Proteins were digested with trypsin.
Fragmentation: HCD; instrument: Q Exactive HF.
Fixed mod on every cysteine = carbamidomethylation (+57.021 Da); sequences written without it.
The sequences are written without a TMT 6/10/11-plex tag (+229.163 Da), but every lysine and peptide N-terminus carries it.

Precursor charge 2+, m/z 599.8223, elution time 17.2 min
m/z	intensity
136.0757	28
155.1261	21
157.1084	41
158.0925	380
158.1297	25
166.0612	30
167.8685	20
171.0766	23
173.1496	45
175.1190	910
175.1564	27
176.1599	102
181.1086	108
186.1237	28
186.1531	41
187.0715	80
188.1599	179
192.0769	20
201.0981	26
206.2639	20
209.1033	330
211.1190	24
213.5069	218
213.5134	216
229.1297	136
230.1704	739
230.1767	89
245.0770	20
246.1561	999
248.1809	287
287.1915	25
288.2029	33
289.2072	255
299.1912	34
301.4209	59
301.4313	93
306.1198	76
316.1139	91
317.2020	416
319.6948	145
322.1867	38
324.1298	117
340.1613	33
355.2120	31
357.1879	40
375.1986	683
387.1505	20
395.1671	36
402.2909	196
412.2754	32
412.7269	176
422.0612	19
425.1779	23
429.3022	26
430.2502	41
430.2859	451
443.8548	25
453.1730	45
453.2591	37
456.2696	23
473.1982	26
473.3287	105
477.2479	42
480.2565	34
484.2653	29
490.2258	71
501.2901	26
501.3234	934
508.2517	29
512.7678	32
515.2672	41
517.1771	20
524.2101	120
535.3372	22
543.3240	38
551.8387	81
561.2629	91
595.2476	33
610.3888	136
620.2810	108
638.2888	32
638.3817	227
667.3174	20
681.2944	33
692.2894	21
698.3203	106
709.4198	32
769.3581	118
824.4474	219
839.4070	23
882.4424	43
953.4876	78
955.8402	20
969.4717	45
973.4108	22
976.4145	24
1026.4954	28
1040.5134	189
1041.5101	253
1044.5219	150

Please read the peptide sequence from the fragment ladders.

The neutral mass of the precursor (m/z 599.8223, 2+) is 1197.630 Da.

y series, C-terminal end first, starting from the mass of water plus a proton (19.018):
y1 175.1190: +156.1012 = R
y2 246.1561: +71.0371 = A
y3 375.1986: +129.0425 = E
y4 490.2258: +115.0272 = D
y5 561.2629: +71.0371 = A
y6 698.3203: +137.0574 = H
y7 769.3581: +71.0378 = A
y8 882.4424: +113.0843 = L/I
Step from the final y ion to the whole peptide (MH+): 316.19 = S with the terminal +229.16

b ions in order from the N-terminus, measured from a proton (1.007):
b1 317.2020: +316.1947 = S with the terminal +229.16
b2 430.2859: +113.0839 = L/I
b3 501.3234: +71.0375 = A
b4 638.3817: +137.0583 = H
b5 709.4198: +71.0381 = A
b6 824.4474: +115.0276 = D
b7 953.4876: +129.0402 = E
Gap from the last b ion to MH+ - H2O: 227.14 = a gap that fits A + R, or L/I + N, or Q + V (order open)

So the match is SLAHADEAR, and its mass works out to 1197.630 Da. Caveat: nothing in these steps tells L from I.

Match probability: 0.99
Fragment ions: y2 = 246.1561; b3 = 501.3234; y1 = 175.1190; whole tag = 230.1704; y3 = 375.1986; b2 = 430.2859; b1 = 317.2020; y1-NH3 = 158.0925; int. AH = 209.1033; a1 = 289.2072; b4 = 638.3817; b6 = 824.4474; a2 = 402.2909; b6^2+ = 412.7269; b4^2+ = 319.6948; a4 = 610.3888; y2-NH3 = 229.1297; y7 = 769.3581; int. HAD = 324.1298; int. AH-CO = 181.1086; y6 = 698.3203; a3 = 473.3287; int. ADE = 316.1139; y5 = 561.2629; int. AD = 187.0715; b7 = 953.4876; y4 = 490.2258; int. HADE = 453.1730; y8 = 882.4424; b7^2+ = 477.2479; y1-H2O = 157.1084; y3-H2O = 357.1879; int. LAH = 322.1867; int. AHAD = 395.1671; y6-NH3 = 681.2944; b8^2+ = 512.7678; b5 = 709.4198; b2-H2O = 412.2754; b5^2+ = 355.2120; y4-NH3 = 473.1982; int. ADEA = 387.1505; int. DE = 245.0770